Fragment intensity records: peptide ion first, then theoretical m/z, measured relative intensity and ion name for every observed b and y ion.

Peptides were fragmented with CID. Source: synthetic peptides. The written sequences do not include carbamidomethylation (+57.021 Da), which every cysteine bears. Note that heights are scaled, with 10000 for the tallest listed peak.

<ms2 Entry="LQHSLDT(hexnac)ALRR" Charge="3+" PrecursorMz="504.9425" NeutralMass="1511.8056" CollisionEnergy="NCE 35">
<x>242.1499 379.2088 410.2378 466.2408 467.7513 524.2933 535.2617 567.8093 636.3387 694.3519 700.3680</x>
<rel>600 300 700 100 200 200 1100 900 10000 300 200</rel>
<ann>"b2+" "b3+" "y5++" "b4+" "y6++" "y7++" "b8++" "y8++" "y9++" "b6+" "y10++"</ann>
</ms2>

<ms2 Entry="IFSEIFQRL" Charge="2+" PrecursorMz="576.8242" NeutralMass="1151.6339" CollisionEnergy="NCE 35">
<x>261.1598 288.2030 348.1918 416.2616 446.7480 477.2344 511.2769 520.2822 563.3300 590.3184 676.4141 737.3868 805.4567 865.4454 892.4887 1021.5466 1039.5571</x>
<rel>3000 2000 800 2400 1100 1801 8701 1600 7500 1400 2700 1100 1100 1000 10000 500 600</rel>
<ann>"b2+" "y2+" "b3+" "y3+" "y7++" "b4+" "b8++" "y8++" "y4+" "b5+" "y5+" "b6+" "y6+" "b7+" "y7+" "b8+" "y8+"</ann>
</ms2>

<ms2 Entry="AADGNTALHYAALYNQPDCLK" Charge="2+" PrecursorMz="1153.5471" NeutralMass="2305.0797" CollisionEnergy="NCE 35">
<x>420.2275 507.7356 530.2205 535.2545 578.7727 601.2576 611.3002 632.3073 635.3148 714.3417 728.3505 760.3658 796.8799 837.8972 851.4006 853.4219 874.4088 886.4235 888.9406 939.4644 943.9370 996.4858 1014.4639 1023.9523 1024.9966 1037.4720 1080.4944 1082.5100 1085.5011 1118.0286 1156.5382 1221.5933 1269.6222 1292.6304 1432.6855 1455.6937 1546.7285 1592.7526 1674.7871 1705.8367 1771.8398 1776.8738 1877.9214 1886.8668</x>
<rel>1600 100 200 300 200 400 200 6602 300 600 400 800 700 200 4099 700 4399 200 300 900 500 900 5498 200 10000 7598 700 2500 5200 300 600 5200 5498 7500 3201 6802 1700 7402 5098 2200 200 700 100 1400</rel>
<ann>"y3+" "b10++" "b6+" "y4+" "b12++" "b7+" "y10++" "y5+" "b13++" "b8+" "y12++" "y6+" "y13++" "b16++" "b9+" "y14++" "y7+" "b17++" "y15++" "y16++" "b18++" "y17++" "b10+" "b19++" "y18++" "y8+" "b20++" "y19++" "b11+" "y20++" "b12+" "y10+" "b13+" "y11+" "b14+" "y12+" "b15+" "y13+" "b16+" "y14+" "b17+" "y15+" "y16+" "b18+"</ann>
</ms2>

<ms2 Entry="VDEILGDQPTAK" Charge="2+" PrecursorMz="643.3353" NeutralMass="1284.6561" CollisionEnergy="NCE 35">
<x>215.1026 218.1499 344.1452 358.6823 415.2243 416.2504 457.2293 471.7664 536.2877 544.3090 570.3134 593.8011 627.3348 659.3359 716.3574 742.3618 829.4414 870.4203 942.5255 1068.5208 1071.5681 1139.5579</x>
<rel>400 100 1200 600 200 2900 2400 1300 700 1100 4399 200 1000 1300 10000 800 5098 2100 900 300 300 400</rel>
<ann>"b2+" "y2+" "b3+" "y7++" "y8++" "y4+" "b4+" "y9++" "y10++" "y5+" "b5+" "y11++" "b6+" "y6+" "y7+" "b7+" "y8+" "b8+" "y9+" "b10+" "y10+" "b11+"</ann>
</ms2>

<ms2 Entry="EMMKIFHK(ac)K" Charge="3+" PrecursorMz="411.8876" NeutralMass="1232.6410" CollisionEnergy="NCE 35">
<x>147.1128 227.6423 260.6165 261.0904 301.1765 317.2183 357.7185 390.6928 392.1308 421.7660 454.2773 459.2222 487.2862 520.2258 544.2750 552.8065 601.3456 633.3099 714.4297</x>
<rel>400 2100 1100 800 2900 2100 5298 2500 500 7500 8101 300 10000 300 5801 1200 1700 200 400</rel>
<ann>"y1+" "y3++" "b4++" "b2+" "y4++" "y2+" "y5++" "b6++" "b3+" "y6++" "y3+" "b7++" "y7++" "b4+" "b8++" "y8++" "y4+" "b5+" "y5+"</ann>
</ms2>

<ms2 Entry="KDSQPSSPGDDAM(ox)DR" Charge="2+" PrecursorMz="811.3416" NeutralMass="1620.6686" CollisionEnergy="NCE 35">
<x>244.1292 331.1612 442.7090 459.2198 508.2184 582.2353 623.2454 643.3046 689.7806 730.3366 747.2941 892.3465 979.3785 999.4378 1066.4105 1114.4647 1163.4634 1378.5540 1447.5642 1493.5809</x>
<rel>600 200 1200 800 3799 800 4199 400 200 2800 200 6401 1200 4199 800 3401 10000 1600 1600 600</rel>
<ann>"b2+" "b3+" "b9++" "b4+" "y4+" "y11++" "y5+" "b6+" "y13++" "b7+" "y14++" "y8+" "y9+" "b10+" "y10+" "b11+" "y11+" "y13+" "b14+" "y14+"</ann>
</ms2>

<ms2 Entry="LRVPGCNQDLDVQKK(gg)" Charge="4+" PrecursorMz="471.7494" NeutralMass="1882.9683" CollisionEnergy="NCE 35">
<x>185.1341 244.4731 261.1557 262.1712 270.1924 308.6925 342.1865 363.1963 366.2060 369.2609 389.2507 399.2080 401.2106 422.7480 454.5541 463.2373 466.3136 480.2614 505.9122 517.3093 520.7507 523.3351 538.9350 541.9472 544.2908 577.2928 590.9687 601.3122 616.3777 634.8062 681.3275 683.3657 684.3405 709.8383 731.4046 748.3698 797.4087 812.4172</x>
<rel>100 1300 400 500 1000 500 2100 400 500 1100 700 1500 1300 1801 2000 10000 800 800 700 1000 1600 600 600 200 1100 700 4700 2900 800 1400 300 700 500 200 800 100 300 100</rel>
<ann>"b3++" "y5+++" "y1+" "b5++" "b2+" "y4++" "b6++" "y8+++" "y5++" "b3+" "y2+" "b7++" "y9+++" "y6++" "y10+++" "b8++" "b4+" "y7++" "y12+++" "y3+" "b9++" "b5+" "y13+++" "b14+++" "y8++" "b10++" "y14+++" "y9++" "y4+" "b11++" "y10++" "b6+" "b12++" "y11++" "y5+" "b13++" "b7+" "b14++"</ann>
</ms2>

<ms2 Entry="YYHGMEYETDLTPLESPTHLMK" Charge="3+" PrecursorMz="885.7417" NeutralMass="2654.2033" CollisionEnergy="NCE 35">
<x>278.1533 391.2374 407.2180 464.1928 471.7393 521.2143 528.2963 537.2053 576.8077 587.7291 627.3315 629.3439 645.2426 652.2548 683.8736 701.7846 726.3967 741.3871 752.3085 781.2974 791.9109 800.8348 813.4287 856.4322 857.3769 921.8982 937.9639 942.4713 944.3607 965.4142 1002.4852 1055.5554 1068.0054 1073.4033 1096.5161 1132.9939 1152.6082 1165.0455 1174.4509 1189.5359 1253.6559 1255.0562 1289.4779 1366.7399 1402.5620 1503.6096</x>
<rel>200 200 100 600 200 200 300 300 5801 200 1300 100 1400 400 600 1000 1500 300 2700 800 400 700 2000 200 900 200 200 2000 700 400 500 800 400 700 2500 300 10000 700 400 900 1300 1600 1400 100 1000 2700</rel>
<ann>"y2+" "y3+" "y7++" "b3+" "y8++" "b4+" "y4+" "b8++" "y10++" "b9++" "y11++" "y5+" "b10++" "b5+" "y12++" "b11++" "y6+" "y13++" "b12++" "b6+" "y14++" "b13++" "y7+" "y15++" "b14++" "b15++" "y16++" "y8+" "b7+" "b16++" "y17++" "y9+" "y18++" "b8+" "y19++" "b19++" "y10+" "y20++" "b9+" "b20++" "y11+" "b21++" "b10+" "y12+" "b11+" "b12+"</ann>
</ms2>

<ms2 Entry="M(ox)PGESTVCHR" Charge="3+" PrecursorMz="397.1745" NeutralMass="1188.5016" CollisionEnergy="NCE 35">
<x>156.5926 175.1190 236.6079 245.0954 286.1421 302.1169 312.1779 336.6660 380.1819 431.1595 444.7032 472.2085 473.2140 508.2022 518.1915 521.7404 571.2769 619.2392 718.3076 759.3566</x>
<rel>100 300 1100 700 1100 300 800 5801 3201 500 400 4299 9702 400 400 10000 900 1200 300 100</rel>
<ann>"y2++" "y1+" "y3++" "b2+" "y4++" "b3+" "y2+" "y5++" "y6++" "b4+" "y7++" "y3+" "y8++" "b9++" "b5+" "y9++" "y4+" "b6+" "b7+" "y6+"</ann>
</ms2>

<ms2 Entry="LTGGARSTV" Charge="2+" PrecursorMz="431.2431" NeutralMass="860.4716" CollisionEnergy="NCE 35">
<x>215.1390 306.1660 324.1772 372.7036 374.7010 400.2191 462.2671 533.3042 556.3202 590.3256 643.3522 647.3471 744.3999 748.3948</x>
<rel>2700 100 400 600 700 400 400 300 200 500 100 10000 400 900</rel>
<ann>"b2+" "y3+" "y7++" "b8++" "y8++" "b5+" "y4+" "y5+" "b6+" "y6+" "b7+" "y7+" "b8+" "y8+"</ann>
</ms2>

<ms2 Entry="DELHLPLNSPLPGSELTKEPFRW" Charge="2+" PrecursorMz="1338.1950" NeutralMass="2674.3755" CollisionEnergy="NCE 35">
<x>495.2198 605.3195 608.3038 705.3566 723.8724 734.3621 735.8830 800.4043 818.4407 828.9409 862.4570 872.4568 929.4783 932.4836 963.5047 986.0204 1019.5156 1034.5468 1036.0389 1076.5887 1084.5653 1091.0887 1116.5684 1158.0995 1159.6183 1205.6313 1216.1603 1229.6525 1236.1501 1280.6815 1292.6633 1349.6848 1383.7267 1446.7375 1470.7587 1559.8217 1599.8013 1656.8744 1712.8854 1743.9065 1813.9331 1857.9493 1942.0281 1971.0334</x>
<rel>4700 5801 8398 300 300 2100 1000 100 700 100 1100 500 400 1500 1500 300 1600 7598 1700 2200 200 5098 300 100 4500 900 7500 2900 3000 10000 700 600 200 9902 300 600 600 5898 500 3401 200 1700 1000 500</rel>
<ann>"b4+" "y4+" "b5+" "b6+" "y12++" "y5+" "b14++" "b15++" "b7+" "y14++" "y6+" "y15++" "y16++" "b8+" "y7+" "y17++" "b9+" "y18++" "b19++" "y8+" "b20++" "y19++" "b10+" "b21++" "y20++" "y9+" "y21++" "b11+" "b22++" "y22++" "y10+" "y11+" "b13+" "y12+" "b14+" "y13+" "b15+" "y14+" "b16+" "y15+" "b17+" "y16+" "b18+" "y17+"</ann>
</ms2>

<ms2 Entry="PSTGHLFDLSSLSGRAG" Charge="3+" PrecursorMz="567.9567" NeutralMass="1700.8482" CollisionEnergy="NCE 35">
<x>185.0921 240.6137 280.6612 286.1397 297.1557 303.1775 324.1772 343.1612 360.1990 367.6932 370.6899 428.2034 447.2310 480.2201 481.7487 484.7455 528.2615 560.3151 571.7775 593.3042 611.8250 628.3195 647.3471 671.8355 680.3544 700.3463 708.8651 734.3792 740.3726 759.3890 778.3968 802.9050 813.9153 847.4632 855.3995 962.4902 968.4836 1055.5156 1109.5586 1142.5476</x>
<rel>200 200 300 200 500 200 300 100 4500 400 400 2400 10000 1100 800 3201 3701 2300 500 700 700 2900 3301 4600 400 700 500 2100 700 800 900 600 600 500 900 600 1000 500 200 400</rel>
<ann>"b2+" "b5++" "y6++" "b3+" "b6++" "y3+" "y7++" "b4+" "y4+" "y8++" "b7++" "b8++" "y5+" "b5+" "y10++" "b9++" "b10++" "y6+" "b11++" "b6+" "y12++" "b12++" "y7+" "b13++" "y13++" "b14++" "y14++" "y8+" "b7+" "y15++" "b15++" "y16++" "b16++" "y9+" "b8+" "y10+" "b9+" "b10+" "y11+" "b11+"</ann>
</ms2>